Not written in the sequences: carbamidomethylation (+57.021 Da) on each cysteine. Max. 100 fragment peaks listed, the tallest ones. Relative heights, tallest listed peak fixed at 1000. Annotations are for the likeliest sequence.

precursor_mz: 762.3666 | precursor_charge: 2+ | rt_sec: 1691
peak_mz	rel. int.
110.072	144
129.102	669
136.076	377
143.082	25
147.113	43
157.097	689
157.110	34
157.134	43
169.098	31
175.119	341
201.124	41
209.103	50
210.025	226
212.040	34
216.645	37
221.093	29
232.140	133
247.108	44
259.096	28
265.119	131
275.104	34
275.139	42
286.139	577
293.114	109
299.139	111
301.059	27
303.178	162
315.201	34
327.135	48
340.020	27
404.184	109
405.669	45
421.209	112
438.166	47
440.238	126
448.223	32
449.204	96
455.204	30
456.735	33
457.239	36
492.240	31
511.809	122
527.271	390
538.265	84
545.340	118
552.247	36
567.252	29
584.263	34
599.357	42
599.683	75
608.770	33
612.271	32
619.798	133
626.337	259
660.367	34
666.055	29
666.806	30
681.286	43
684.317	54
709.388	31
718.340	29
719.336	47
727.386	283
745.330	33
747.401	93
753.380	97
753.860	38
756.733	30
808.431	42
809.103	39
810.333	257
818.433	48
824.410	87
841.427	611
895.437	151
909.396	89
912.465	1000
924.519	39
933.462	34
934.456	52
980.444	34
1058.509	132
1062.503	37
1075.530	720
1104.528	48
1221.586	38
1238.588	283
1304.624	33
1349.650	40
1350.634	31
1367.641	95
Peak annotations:
| m/z | ion |
|---|---|
| 110.072 | imm. H |
| 129.102 | a2 |
| 136.076 | imm. Y |
| 157.097 | b2 |
| 175.119 | y1 |
| 201.124 | internal-TV |
| 209.103 | internal-HA |
| 232.140 | y2 |
| 265.119 | internal-EY-CO |
| 275.104 | internal-EY-H2O |
| 286.139 | b3 |
| 293.114 | internal-EY |
| 299.139 | internal-YY-CO |
| 303.178 | y3 |
| 327.135 | internal-YY |
| 421.209 | a4 |
| 440.238 | y4 |
| 448.223 | y9-NH3++ |
| 449.204 | b4 |
| 456.735 | y9++ |
| 457.239 | y9++ iso1 |
| 527.271 | y5 |
| 538.265 | y10++ |
| 612.271 | b5 |
| 619.798 | y11++ |
| 626.337 | y6 |
| 666.806 | b13-NH3++ |
| 684.317 | y12++ |
| 727.386 | y7 |
| 753.860 | p-NH3++ |
| 824.410 | y8-NH3 |
| 841.427 | y8 |
| 895.437 | y9-NH3 |
| 912.465 | y9 |
| 980.444 | b9-NH3 |
| 1058.509 | y10-NH3 |
| 1075.530 | y10 |
| 1238.588 | y11 |
| 1367.641 | y12 |
Putative peptide: GVEYYANTVSHAGR (confidence 0.99)
Mods: none | Monoisotopic mass: 1522.7165 Da | Explained intensity: 76% | Bond coverage: 12 of 13 | Precursor neutral mass: 1522.719 Da

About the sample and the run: Material from Frankia alni ACN14a was analysed. Conditions of this sample: strain: ACN14a. Enzyme used for proteolysis: trypsin. The mass spectrometer was Q Exactive.